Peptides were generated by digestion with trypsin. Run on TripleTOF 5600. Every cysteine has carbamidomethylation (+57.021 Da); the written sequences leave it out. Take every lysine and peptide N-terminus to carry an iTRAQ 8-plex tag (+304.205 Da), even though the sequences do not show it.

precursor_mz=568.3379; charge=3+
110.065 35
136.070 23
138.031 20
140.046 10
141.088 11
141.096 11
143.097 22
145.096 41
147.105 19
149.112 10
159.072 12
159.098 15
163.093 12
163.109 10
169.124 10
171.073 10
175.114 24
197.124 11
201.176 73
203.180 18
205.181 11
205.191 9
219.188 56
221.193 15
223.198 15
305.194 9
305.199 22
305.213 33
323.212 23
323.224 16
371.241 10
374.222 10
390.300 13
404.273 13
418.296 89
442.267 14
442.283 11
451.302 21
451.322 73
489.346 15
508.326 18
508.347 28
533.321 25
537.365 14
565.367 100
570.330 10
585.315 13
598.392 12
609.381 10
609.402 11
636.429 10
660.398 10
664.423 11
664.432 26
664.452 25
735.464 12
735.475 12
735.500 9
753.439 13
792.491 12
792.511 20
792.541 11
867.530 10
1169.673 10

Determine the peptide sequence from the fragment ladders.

Precursor m/z 568.3379 at 3+ works out to 1701.992 Da neutral mass.

y-ion series, C-terminus onward, starting at 19.018 (water plus a proton):
y1 451.322: +432.304 = K(+304.21)
y2 508.347: +57.025 = G
y3 609.381: +101.034 = T
y5 753.439: +144.058 = possibly G + S
From the last y ion to the whole peptide (MH+): 949.56 = an open gap

b series, read from the N-terminus, beginning at a proton (1.007):
b1 418.296: +417.289 = L/I with the terminal +304.21
b2 565.367: +147.071 = F
b3 664.432: +99.065 = V
b4 735.475: +71.043 = A
b5 792.491: +57.016 = G

From b 792.491, y 753.439 and the neutral mass: 158.08 = possibly A + S, or G + T

From these steps alone: LFVAG<158.08><144.058>TGK. Any L could be I.

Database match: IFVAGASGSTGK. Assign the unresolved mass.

AS accounts for the 158.08 gap (calc. 158.069).
GS accounts for the 144.058 gap (calc. 144.053).
Calculated mass 1701.987 Da; observed 1701.992 Da.

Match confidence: 99%
Matched peaks:
ion	m/z
y3^2	305.199
tag ion	305.213
a1	390.300
b1	418.296
y1	451.322
y2	508.347
a2	537.365
b2	565.367
y3	609.381
a3	636.429
b3	664.432
b4	735.475
y5	753.439
b5	792.491